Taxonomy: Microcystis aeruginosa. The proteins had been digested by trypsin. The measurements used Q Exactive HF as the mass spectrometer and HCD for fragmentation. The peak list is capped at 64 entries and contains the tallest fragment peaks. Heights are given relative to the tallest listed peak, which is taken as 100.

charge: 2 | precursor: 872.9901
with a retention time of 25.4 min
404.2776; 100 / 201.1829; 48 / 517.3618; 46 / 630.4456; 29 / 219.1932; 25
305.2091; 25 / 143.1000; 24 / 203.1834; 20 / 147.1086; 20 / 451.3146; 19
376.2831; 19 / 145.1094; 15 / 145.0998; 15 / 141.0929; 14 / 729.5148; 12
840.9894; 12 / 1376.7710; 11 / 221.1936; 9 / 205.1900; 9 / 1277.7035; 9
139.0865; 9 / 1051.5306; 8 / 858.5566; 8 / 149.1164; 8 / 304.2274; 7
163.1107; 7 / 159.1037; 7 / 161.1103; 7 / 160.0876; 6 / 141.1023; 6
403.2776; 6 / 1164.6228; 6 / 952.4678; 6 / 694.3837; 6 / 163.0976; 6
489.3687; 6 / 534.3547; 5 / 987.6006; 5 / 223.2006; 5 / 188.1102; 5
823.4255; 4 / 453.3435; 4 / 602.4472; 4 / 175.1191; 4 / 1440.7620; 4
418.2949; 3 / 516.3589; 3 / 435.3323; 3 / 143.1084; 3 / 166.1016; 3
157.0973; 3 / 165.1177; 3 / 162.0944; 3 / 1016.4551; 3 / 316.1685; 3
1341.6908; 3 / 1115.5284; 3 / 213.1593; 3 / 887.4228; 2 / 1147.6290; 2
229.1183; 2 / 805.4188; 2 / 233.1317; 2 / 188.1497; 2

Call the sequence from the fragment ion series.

The precursor ion (m/z 872.9901, charge 2+) has a neutral mass of 1743.966 Da.

Beginning at water plus a proton (19.018), read the y ions from the C-terminus:
y1 451.3146: +432.2968 = K(+304.21)
y? 887.4228: +436.1082 = a gap that this step does not resolve
y? 1016.4551: +129.0323 = E
y? 1115.5284: +99.0733 = V
y? 1341.6908: +226.1624 = tentatively L/I + L/I
Step from the last y ion to MH+: 403.28 = V with the terminal +304.21

The b-ion series, read from the N-terminus, with a start of 1.007 (one proton):
b1 404.2776: +403.2703 = V with the terminal +304.21
b2 517.3618: +113.0842 = L/I
b3 630.4456: +113.0838 = L/I
b4 729.5148: +99.0692 = V
b5 858.5566: +129.0418 = E
b6 987.6006: +129.0440 = E
b7 1147.6290: +160.0284 = C(+57.02)
Remaining mass between the last b ion and MH+ - H2O: 579.33 = a gap consistent with K(+304.21) + M(+15.99)

b 1147.6290 plus y 451.3146 differs from the neutral mass plus two protons by 147.04 = M(+15.99)

Match: [+304.2054]-VIIVEEC[+57.0215]M[+15.9949]K[+304.2054], calculated mass 1743.972 Da. The steps do not tell L from I, so the letters chosen there are not shown by the ladders.

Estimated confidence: 99%
Fragment assignments: 451.3146 y_1, 887.4228 y_4, 1016.4551 y_5, 1115.5284 y_6, 1341.6908 y_8, 404.2776 b_1, 517.3618 b_2, 630.4456 b_3, 729.5148 b_4, 858.5566 b_5, 987.6006 b_6, 1147.6290 b_7, 534.3547 y_2-CH4SO, 694.3837 y_3-CH4SO, 823.4255 y_4-CH4SO, 952.4678 y_5-CH4SO, 1051.5306 y_6-CH4SO, 1164.6228 y_7-CH4SO, 1277.7035 y_8-CH4SO, 376.2831 a_1, 489.3687 a_2, 602.4472 a_3, 840.9894 p-CH4SO++, 305.2091 whole tag